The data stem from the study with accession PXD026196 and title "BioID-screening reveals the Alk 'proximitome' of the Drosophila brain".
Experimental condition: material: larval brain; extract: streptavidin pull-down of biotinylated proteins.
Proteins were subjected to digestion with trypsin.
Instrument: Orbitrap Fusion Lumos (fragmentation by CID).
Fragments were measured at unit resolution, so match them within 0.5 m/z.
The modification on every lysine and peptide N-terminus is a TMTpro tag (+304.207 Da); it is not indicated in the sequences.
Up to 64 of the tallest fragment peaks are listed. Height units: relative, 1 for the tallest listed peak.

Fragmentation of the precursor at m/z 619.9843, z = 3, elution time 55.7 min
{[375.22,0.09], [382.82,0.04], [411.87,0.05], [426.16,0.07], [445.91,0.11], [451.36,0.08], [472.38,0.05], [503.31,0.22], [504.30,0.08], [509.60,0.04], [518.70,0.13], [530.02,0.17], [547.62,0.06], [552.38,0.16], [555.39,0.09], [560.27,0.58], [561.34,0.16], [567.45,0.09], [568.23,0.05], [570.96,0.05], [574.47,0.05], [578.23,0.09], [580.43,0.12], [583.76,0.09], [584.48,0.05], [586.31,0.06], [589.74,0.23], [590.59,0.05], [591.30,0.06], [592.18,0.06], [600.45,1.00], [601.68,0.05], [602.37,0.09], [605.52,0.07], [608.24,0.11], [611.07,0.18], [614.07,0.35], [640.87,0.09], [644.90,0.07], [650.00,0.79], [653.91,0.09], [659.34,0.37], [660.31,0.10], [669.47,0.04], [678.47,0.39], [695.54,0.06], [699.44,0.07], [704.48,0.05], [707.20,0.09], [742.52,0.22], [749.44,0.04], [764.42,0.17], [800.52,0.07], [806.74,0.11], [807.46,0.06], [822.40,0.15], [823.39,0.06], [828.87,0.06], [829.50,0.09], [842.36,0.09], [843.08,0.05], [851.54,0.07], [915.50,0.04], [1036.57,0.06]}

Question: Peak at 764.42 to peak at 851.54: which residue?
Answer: For a gap of 87.12, the match is serine (S), with residue mass 87.03.

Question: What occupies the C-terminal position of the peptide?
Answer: Arginine [R].

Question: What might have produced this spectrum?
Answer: {"ATTWSGQYVGGAEAR": "very high, 99%"}

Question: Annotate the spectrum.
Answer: y3 = 375.22; y8++ = 411.87; y5 = 503.31; b7++ = 518.70; y6 = 560.27; y6 isotope = 561.34; b3 = 578.23; b8-H2O++ = 591.30; b8++ = 600.45; parent-H2O+++ = 614.07; y12++ or b9-H2O++ = 640.87; b9++ = 650.00; y7 = 659.34; y7 isotope = 660.31; b10++ = 678.47; b11++ = 707.20; b12++ = 742.52; b4 = 764.42; y8 = 822.40; y8 isotope = 823.39; b14++ = 842.36; b5 = 851.54; b7 = 1036.57

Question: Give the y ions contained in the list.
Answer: y3, y5, y6, y7 and y8.

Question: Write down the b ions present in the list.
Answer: b3, b4, b5, b7, b8, b9, b10, b11, b12 and b14.